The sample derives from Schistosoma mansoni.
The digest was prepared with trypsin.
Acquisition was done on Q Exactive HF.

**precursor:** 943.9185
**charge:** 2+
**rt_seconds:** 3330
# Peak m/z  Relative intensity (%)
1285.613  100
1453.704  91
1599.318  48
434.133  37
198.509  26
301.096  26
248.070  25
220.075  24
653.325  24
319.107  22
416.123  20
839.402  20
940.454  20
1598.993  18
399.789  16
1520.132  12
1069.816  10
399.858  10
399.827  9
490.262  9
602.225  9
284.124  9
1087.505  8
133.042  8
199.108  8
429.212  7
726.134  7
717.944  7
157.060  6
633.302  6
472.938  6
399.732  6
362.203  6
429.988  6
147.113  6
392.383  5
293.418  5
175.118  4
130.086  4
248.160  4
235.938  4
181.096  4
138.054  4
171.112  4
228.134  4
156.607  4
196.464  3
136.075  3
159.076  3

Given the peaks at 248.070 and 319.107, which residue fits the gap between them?
The residue mass of alanine (A) is 71.037, which matches the gap of 71.037.

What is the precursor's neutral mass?
1885.822 Da = 2 × (m/z − 1.00728).

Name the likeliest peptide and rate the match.
1) C[Carbamidomethyl]SADPAPTFTWYQNTK (0.99)

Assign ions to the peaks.
mz,ion
1285.61,y10
1453.70,y12
434.13,b4
301.10,b3-18
248.07,b2
220.08,a2
653.33,y5
319.11,b3
416.12,b4-18
839.40,y6
940.45,y7
490.26,y4
602.23,b6
284.12,int ADP
133.04,a1
199.11,int PT
633.30,int PTFTW
362.20,y3
147.11,y1
130.09,y1-17
248.16,y2
181.10,int PT-18
171.11,int PT-28
136.08,immonium Y
159.08,int SA